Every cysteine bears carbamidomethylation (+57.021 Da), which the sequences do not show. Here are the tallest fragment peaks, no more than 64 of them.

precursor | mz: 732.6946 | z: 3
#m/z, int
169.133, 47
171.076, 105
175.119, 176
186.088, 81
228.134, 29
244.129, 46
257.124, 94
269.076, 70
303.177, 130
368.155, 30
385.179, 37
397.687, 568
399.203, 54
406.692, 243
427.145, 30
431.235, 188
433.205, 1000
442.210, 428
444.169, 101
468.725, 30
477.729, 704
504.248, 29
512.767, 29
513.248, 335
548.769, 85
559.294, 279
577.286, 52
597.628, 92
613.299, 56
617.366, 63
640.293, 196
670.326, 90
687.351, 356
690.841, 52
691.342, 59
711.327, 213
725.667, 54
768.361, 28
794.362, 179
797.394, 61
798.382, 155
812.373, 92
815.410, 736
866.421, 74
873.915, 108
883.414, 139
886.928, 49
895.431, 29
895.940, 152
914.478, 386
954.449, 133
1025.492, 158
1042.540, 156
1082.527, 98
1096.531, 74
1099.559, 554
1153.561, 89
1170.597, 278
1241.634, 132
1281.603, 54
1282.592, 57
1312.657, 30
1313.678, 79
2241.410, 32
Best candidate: [Acetyl]-EDSAPVATAAAAGQVQQQQQR [very high]
Formula: C89H146N30O35; Calculated monoisotopic mass: 2195.0567 Da; Bonds covered: 11 of 20; Protein: Protein phosphatase 1 regulatory subunit 14C (PPP1R14C, Q8TAE6); Protein's organism: Homo sapiens; Observed mass: 2195.062 Da
Peaks accounted for: {"815.410": "y6", "1099.559": "y9", "914.478": "y7", "687.351": "y5", "559.294": "y4", "1170.597": "y10", "431.235": "y3", "175.119": "y1", "1042.540": "y8", "798.382": "y6-17", "1241.634": "y11", "303.177": "y2", "1082.527": "y9-17", "257.124": "internal QQ", "670.326": "y5-17", "1153.561": "y10-17", "186.088": "internal GQ", "269.076": "b2-18", "1282.592": "b14", "577.286": "y10-17^2+", "244.129": "internal ATA", "427.145": "b4-18", "228.134": "internal QV"}

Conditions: The biological material was derived from Homo sapiens. The peptides result from digestion with trypsin. Fragmentation used: HCD.